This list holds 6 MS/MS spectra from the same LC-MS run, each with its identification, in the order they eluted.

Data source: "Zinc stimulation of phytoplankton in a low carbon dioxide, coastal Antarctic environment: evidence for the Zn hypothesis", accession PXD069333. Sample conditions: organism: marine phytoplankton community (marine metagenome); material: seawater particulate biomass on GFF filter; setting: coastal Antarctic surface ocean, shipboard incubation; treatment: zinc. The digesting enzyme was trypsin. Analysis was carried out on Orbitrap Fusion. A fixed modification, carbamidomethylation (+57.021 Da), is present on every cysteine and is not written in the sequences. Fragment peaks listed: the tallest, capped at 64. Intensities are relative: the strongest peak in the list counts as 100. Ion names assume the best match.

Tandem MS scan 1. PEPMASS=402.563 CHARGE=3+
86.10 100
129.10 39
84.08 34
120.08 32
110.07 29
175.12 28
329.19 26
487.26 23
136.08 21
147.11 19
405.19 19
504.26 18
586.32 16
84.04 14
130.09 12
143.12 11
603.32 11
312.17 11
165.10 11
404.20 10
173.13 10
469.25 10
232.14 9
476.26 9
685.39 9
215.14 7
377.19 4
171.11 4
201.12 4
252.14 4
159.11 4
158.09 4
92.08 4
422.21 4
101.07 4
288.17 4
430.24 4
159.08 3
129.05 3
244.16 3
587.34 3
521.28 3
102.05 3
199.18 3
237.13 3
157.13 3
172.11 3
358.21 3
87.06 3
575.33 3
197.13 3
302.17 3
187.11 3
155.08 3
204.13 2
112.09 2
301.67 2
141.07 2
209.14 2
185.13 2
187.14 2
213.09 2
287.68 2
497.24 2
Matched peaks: 175.12: y1 | 232.14: y2 | 329.19: y3 | 165.10: y3²⁺ | 430.24: y4 | 487.26: y5 | 586.32: y6 | 685.39: y7 | 521.28: b5 | 158.09: y1-NH3 | 312.17: y3-NH3 | 469.25: y5-H2O | 504.26: b5-NH3 | 252.14: b5-H2O²⁺ | 603.32: b6-NH3 | 301.67: b6-H2O²⁺ | 302.17: b6-NH3²⁺ | 87.06: a1 | 141.07: internal GT-H2O | 155.08: internal PG | 159.08: internal GT | 209.14: internal VH-CO | 237.13: internal VH | 86.10: imm L/I | 110.07: imm H | 112.09: imm R-NH3
Match: NGVHIVVGTPGR
Estimated probability: 0.99
Also possible: nothing close
Elemental formula: C52H88N18O15; Monoisotopic mass: 1204.6677 Da; Cleavages seen: 7 of 11

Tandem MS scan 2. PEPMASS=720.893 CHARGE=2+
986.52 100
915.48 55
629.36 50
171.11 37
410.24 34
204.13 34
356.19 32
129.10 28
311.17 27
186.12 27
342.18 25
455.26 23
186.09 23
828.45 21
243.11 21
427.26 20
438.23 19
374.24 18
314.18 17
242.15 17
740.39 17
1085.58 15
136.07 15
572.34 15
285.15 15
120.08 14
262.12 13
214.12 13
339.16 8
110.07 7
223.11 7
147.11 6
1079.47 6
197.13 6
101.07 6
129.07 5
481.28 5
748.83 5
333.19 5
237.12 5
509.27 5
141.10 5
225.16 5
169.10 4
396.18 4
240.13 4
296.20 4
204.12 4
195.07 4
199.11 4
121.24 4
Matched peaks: 147.11: y1 | 204.13: y2 | 374.24: y4 | 572.34: y6 | 629.36: y7 | 828.45: y9 | 915.48: y10 | 986.52: y11 | 171.11: b2 | 242.15: b3 | 356.19: b4 | 455.26: b5 | 129.10: y1-H2O | 186.12: y2-H2O | 740.39: y8-NH3 | 339.16: b4-NH3 | 438.23: b5-NH3 | 509.27: b6-NH3 | 427.26: a5 | 129.07: internal GA | 186.09: internal AN | 199.11: internal PT | 214.12: internal NV | 243.11: internal GAN | 285.15: internal ANV | 342.18: internal GANV | 101.07: imm Q
Match: LGANVASAQGPTGLGK
Estimated probability: 0.99
Also possible: nothing close
Elemental formula: C61H105N19O21; Monoisotopic mass: 1439.7732 Da; Cleavages seen: 11 of 15

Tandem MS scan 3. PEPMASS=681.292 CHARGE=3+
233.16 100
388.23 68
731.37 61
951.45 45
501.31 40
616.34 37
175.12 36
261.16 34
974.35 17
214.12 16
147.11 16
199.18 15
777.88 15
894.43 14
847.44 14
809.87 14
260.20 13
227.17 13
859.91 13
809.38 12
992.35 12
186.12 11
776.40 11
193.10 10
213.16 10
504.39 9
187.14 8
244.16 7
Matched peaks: 175.12: y1 | 388.23: y4 | 501.31: y5 | 616.34: y6 | 731.37: y7 | 894.43: y8 | 951.45: y9 | 992.35: b8 | 974.35: b8-H2O | 214.12: internal GGV
Match: EDEEKMDDVGYDDIGGVR
Estimated probability: 0.90
Also possible: nothing close
Elemental formula: C83H128N22O36S; Monoisotopic mass: 2040.8582 Da; Cleavages seen: 8 of 17

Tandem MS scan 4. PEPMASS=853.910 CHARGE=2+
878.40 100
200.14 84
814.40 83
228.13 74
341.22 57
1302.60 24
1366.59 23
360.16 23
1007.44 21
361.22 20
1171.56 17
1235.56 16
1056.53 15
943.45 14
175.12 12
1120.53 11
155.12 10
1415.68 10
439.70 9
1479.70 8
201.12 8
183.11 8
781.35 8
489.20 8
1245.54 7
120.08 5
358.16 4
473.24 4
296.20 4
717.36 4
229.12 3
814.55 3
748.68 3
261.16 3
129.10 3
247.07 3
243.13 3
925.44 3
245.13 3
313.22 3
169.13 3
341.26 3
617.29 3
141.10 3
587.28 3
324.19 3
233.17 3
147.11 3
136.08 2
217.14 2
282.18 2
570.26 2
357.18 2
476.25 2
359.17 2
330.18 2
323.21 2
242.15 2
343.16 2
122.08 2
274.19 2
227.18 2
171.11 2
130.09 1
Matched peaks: 175.12: y1 | 274.19: y2 | 361.22: y3 | 476.25: y4 | 781.35: y7 | 878.40: y8 | 439.70: y8²⁺ | 1007.44: y9 | 1120.53: y10 | 1235.56: y11 | 1366.59: y12 | 1479.70: y13 | 228.13: b2 | 341.22: b3 | 587.28: b5 | 717.36: y7-CH4SO | 814.40: y8-CH4SO | 943.45: y9-CH4SO | 1056.53: y10-CH4SO | 1171.56: y11-CH4SO | 1302.60: y12-CH4SO | 1415.68: y13-CH4SO | 323.21: b3-H2O | 324.19: b3-NH3 | 570.26: b5-NH3 | 200.14: a2 | 313.22: a3 | 201.12: internal DL-CO | 217.14: internal LM-CO | 227.18: internal IL | 229.12: internal DL | 243.13: internal LE | 245.13: internal LM | 247.07: internal MD | 358.16: internal DLE | 360.16: internal LMD | 473.24: internal ILMD | 489.20: internal MDLE
Match: NILMDLEPGTM[+15.9949]DSVR
Estimated probability: 0.99
Also possible: nothing close
Elemental formula: C70H119N19O26S2; Monoisotopic mass: 1705.8015 Da; Cleavages seen: 11 of 14

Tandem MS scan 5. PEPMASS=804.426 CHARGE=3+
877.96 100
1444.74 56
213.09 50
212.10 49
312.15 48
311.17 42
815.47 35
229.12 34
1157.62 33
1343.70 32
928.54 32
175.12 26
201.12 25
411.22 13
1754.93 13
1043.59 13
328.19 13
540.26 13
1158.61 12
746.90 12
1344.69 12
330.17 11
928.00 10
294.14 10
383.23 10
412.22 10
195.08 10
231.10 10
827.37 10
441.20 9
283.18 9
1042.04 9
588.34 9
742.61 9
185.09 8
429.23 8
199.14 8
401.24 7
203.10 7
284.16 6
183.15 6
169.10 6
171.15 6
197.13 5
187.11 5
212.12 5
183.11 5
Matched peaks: 175.12: y1 | 588.34: y5 | 815.47: y8 | 928.54: y9 | 1043.59: y10 | 1157.62: y11 | 1343.70: y12 | 1444.74: y13 | 1754.93: y16 | 877.96: y16²⁺ | 231.10: b2 | 330.17: b3 | 429.23: b4 | 213.09: b2-H2O | 312.15: b3-H2O | 411.22: b4-H2O | 540.26: b5-H2O | 203.10: a2 | 401.24: a4 | 171.15: internal VV-CO | 183.11: internal TV-H2O | 197.13: internal VP | 199.14: internal VV | 201.12: internal TV | 212.10: internal PN | 229.12: internal VE | 311.17: internal VPN | 328.19: internal VVE | 412.22: internal PNVT
Match: ETVVEVPNVTWNDIGGLEGVKR
Estimated probability: 0.99
Also possible: nothing close
Elemental formula: C106H171N29O35; Monoisotopic mass: 2410.2492 Da; Cleavages seen: 12 of 21

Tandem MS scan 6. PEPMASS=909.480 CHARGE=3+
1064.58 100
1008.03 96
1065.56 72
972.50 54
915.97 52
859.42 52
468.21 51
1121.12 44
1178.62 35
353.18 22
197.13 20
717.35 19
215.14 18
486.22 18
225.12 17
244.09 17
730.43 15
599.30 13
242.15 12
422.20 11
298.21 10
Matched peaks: 730.43: y6 | 859.42: y15²⁺ | 915.97: y16²⁺ | 972.50: y17²⁺ | 1008.03: y18²⁺ | 1064.58: y19²⁺ | 1121.12: y20²⁺ | 1178.62: y21²⁺ | 486.22: b4 | 599.30: b5 | 225.12: b2-H2O | 353.18: b3-H2O | 468.21: b4-H2O | 215.14: a2 | 242.15: internal LQ | 244.09: internal QD | 298.21: internal IIA
Match: ELQDIIAILGLDELSEEDRQTVAR
Estimated probability: 0.90
Also possible: nothing close
Elemental formula: C116H196N32O43; Monoisotopic mass: 2725.4134 Da; Cleavages seen: 8 of 23